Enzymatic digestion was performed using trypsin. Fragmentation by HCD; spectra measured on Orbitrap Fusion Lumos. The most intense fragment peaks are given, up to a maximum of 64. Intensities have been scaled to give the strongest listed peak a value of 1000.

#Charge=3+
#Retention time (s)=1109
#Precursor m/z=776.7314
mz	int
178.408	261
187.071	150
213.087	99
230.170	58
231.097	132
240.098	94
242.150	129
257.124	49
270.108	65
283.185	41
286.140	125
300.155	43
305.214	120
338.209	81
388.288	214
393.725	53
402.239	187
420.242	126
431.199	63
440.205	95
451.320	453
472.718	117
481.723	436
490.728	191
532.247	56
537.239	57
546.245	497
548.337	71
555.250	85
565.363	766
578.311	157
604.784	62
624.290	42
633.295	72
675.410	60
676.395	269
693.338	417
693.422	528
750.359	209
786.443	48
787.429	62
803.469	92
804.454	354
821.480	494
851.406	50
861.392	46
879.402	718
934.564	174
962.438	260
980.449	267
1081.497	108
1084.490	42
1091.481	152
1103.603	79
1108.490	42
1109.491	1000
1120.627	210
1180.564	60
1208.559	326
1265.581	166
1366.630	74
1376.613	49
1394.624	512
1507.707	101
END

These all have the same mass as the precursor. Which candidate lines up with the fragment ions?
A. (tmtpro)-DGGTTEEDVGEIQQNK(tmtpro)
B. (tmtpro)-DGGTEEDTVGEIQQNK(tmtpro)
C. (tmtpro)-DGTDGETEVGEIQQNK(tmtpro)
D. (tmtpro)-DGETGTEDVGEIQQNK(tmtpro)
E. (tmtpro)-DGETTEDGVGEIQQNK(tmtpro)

It is C, (tmtpro)-DGTDGETEVGEIQQNK(tmtpro).

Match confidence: secure
Annotated peaks: 451.320 -> y1 +K(tmtpro) | 565.363 -> y2 +N | 283.185 -> y2^2+ | 693.422 -> y3 +Q | 821.480 -> y4 +Q | 934.564 -> y5 +I | 1120.627 -> y7 +GE | 420.242 -> b1 +(tmtpro)-D | 578.311 -> b3 +GT | 693.338 -> b4 +D | 750.359 -> b5 +G | 879.402 -> b6 +E | 980.449 -> b7 +T | 1109.491 -> b8 +E | 1208.559 -> b9 +V | 1265.581 -> b10 +G | 1394.624 -> b11 +E | 1507.707 -> b12 +I | 548.337 -> y2-NH3 | 675.410 -> y3-H2O | 676.395 -> y3-NH3 | 803.469 -> y4-H2O | 804.454 -> y4-NH3 | 1103.603 -> y7-NH3 | 861.392 -> b6-H2O | 962.438 -> b7-H2O | 1091.481 -> b8-H2O | 1376.613 -> b11-H2O | 851.406 -> a6 | 1081.497 -> a8 | 1180.564 -> a9 | 1366.630 -> a11 | 187.071 -> int GE | 213.087 -> int ET-H2O | 231.097 -> int ET | 242.150 -> int IQ | 257.124 -> int QQ | 286.140 -> int EVG | 300.155 -> int GEI | 305.214 -> tag ion